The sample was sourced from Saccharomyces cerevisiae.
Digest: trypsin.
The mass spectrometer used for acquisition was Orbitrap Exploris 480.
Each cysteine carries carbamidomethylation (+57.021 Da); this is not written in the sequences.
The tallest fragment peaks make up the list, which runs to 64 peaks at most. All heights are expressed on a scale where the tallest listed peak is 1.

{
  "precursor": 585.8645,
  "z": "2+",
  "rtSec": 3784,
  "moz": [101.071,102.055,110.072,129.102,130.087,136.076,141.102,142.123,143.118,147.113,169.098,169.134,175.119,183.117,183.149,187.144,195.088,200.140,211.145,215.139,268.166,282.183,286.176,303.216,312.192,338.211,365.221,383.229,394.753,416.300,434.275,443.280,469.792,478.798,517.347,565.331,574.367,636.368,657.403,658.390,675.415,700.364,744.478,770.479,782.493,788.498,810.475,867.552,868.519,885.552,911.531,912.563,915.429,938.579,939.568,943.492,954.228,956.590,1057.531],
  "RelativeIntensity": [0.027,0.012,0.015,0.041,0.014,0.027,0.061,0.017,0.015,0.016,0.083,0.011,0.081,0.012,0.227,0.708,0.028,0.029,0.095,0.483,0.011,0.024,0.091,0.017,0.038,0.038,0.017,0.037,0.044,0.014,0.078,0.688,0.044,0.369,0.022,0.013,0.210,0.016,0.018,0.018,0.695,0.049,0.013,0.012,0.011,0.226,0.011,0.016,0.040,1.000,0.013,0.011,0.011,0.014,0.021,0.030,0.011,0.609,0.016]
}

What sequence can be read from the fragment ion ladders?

The 2+ precursor ion, m/z 585.8645, has neutral mass 1169.714 Da.

y-ion ladder, read starting at the C-terminus, from H2O plus a proton (19.018):
y1 175.119: +156.101 = R
y2 303.216: +128.097 = K
y3 416.300: +113.084 = L/I
y4 517.347: +101.047 = T
y5 574.367: +57.020 = G
y6 675.415: +101.048 = T
y7 788.498: +113.083 = L/I
y8 885.552: +97.054 = P
y9 956.590: +71.038 = A
Beyond the last y ion, up to the whole peptide (MH+): 214.13 = a mass that would fit L/I + T

Take a proton (1.007) as the start and read the b series from the N-terminus:
b2 215.139: +214.132 = a mass that would fit L/I + T
b3 286.176: +71.037 = A
b4 383.229: +97.053 = P
b? 868.519: +485.290 = a stretch of undetermined residues
Last b ion to whole peptide (MH+, less water): 284.19 = a mass that would fit K + R

These singly charged ions give only part of the sequence: {214.132}APLTGTLKR. Mass does not tell L from I, so L stands for either.

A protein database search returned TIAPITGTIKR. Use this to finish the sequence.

TI weighs 214.132, for the gap of 214.132.
The peptide's calculated mass is 1169.713 Da.

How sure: secure, 99%
Interpreted peaks: y1 at 175.119; y2 at 303.216; y3 at 416.300; y4 at 517.347; y5 at 574.367; y6 at 675.415; y6^2 at 338.211; y7 at 788.498; y7^2 at 394.753; y8 at 885.552; y8^2 at 443.280; y9 at 956.590; y9^2 at 478.798; b2 at 215.139; b3 at 286.176; b4 at 383.229; b9 at 868.519; y6-H2O at 657.403; y6-NH3 at 658.390; y8-H2O^2 at 434.275; y9-H2O at 938.579; y9-NH3 at 939.568; y9-H2O^2 at 469.792; b3-H2O at 268.166; b4-H2O at 365.221; b7-H2O at 636.368; a2 at 187.144; int AP-CO at 141.102; int AP at 169.098; int PI-CO at 183.149; int PI at 211.145; int IAP at 282.183; int PIT at 312.192